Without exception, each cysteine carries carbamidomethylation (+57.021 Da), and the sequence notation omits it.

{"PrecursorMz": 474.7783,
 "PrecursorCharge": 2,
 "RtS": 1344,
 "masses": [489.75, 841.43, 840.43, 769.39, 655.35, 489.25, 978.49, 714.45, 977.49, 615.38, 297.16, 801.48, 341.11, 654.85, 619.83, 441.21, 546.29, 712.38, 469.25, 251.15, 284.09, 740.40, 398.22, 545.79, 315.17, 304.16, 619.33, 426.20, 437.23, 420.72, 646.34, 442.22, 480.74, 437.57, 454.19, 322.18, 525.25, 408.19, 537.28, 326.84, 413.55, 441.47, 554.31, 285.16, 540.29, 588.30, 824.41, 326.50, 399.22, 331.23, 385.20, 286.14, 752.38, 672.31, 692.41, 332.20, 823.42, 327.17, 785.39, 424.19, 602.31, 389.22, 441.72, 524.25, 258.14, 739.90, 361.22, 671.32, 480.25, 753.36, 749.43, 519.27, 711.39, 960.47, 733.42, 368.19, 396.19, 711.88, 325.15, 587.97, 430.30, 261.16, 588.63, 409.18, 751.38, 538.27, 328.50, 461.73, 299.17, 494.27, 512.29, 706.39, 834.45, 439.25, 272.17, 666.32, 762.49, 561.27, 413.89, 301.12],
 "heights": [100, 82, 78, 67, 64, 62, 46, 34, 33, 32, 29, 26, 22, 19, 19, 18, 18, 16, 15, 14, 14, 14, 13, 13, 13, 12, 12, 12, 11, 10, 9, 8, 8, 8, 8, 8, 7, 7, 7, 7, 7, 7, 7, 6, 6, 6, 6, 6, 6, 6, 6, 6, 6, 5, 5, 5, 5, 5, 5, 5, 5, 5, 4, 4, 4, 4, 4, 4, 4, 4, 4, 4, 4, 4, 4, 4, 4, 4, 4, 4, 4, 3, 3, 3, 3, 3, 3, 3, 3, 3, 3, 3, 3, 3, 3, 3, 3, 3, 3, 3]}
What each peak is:
| m/z | ion |
|---|---|
| 331.23 | y3 |
| 430.30 | y4 |
| 615.38 | y6 |
| 714.45 | y7 |
| 801.48 | y8 |
Peptide candidates:
#1 FSVGQVIAK (0.90)
Elemental formula: C44H73N11O12
Precursor mass error: -2.1 ppm
Share of listed intensity explained: 8%
Backbone bonds with an ion: 5 of 8
From protein: M23 peptidase domain protein (MXAN_3554, Q1D6H6)
Position in protein: 316-324
Taxon: Myxococcus xanthus
Measured neutral mass: 947.542 Da
Probably co-isolated: LQGDGLAFIHAGGTLHER (4+, m/z 473.75): y2 304.16, y4 554.31, b7 655.35, y6 712.38, y7 769.39, y8 840.43, y9 977.49

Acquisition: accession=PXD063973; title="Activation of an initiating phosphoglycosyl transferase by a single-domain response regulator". Biological source: Myxococcus xanthus DK 1622. Recorded for this sample: strain: DK1622 background; material: cells. The peptides result from digestion with trypsin. Precursors were fragmented using HCD; instrument: Orbitrap Exploris 480.